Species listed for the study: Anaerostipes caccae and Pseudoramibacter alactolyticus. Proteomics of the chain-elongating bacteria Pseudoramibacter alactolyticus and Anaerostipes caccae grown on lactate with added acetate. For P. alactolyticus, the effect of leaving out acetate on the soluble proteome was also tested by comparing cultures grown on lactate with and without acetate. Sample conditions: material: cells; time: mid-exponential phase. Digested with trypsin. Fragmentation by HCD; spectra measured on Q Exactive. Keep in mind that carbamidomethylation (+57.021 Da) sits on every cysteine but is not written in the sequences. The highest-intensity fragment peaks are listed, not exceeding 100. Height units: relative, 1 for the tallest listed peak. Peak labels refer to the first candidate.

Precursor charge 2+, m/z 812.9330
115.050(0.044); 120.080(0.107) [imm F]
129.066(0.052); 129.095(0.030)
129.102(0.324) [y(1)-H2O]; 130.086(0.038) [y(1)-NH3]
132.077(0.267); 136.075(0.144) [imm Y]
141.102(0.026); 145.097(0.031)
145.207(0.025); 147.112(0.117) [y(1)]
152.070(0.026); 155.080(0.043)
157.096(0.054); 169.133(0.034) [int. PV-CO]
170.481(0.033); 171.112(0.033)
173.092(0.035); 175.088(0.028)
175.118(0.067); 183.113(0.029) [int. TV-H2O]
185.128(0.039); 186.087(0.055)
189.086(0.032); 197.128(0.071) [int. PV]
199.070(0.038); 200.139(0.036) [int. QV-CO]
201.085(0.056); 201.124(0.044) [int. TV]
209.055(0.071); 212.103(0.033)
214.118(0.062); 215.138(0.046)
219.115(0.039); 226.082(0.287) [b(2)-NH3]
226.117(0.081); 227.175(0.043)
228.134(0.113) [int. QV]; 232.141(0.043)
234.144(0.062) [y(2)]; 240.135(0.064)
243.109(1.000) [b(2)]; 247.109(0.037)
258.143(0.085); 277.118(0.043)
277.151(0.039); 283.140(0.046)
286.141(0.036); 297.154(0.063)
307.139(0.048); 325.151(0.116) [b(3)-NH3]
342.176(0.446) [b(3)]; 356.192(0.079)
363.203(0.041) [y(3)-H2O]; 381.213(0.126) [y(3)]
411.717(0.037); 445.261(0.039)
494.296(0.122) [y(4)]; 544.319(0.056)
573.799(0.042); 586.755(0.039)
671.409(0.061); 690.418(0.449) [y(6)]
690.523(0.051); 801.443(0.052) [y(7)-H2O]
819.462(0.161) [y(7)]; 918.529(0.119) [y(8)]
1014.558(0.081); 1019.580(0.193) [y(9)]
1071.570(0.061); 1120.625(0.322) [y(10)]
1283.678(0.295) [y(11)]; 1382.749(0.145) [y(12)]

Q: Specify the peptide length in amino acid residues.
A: The peptide is 14 residues long.

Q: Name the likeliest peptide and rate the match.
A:
#1 NQVYTTVEPVLFSK, probability 0.99

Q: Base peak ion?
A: m/z 243.109 is labelled b(2), which refers to the first 2 residues (NQ), charge 1+.

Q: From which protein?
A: Homoserine dehydrogenase (HMP0721_0383, E6MEF0, Pseudoramibacter alactolyticus), residues 255 to 268.

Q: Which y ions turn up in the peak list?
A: y1, y2, y3, y4, y6, y7, y8, y9, y10, y11 and y12.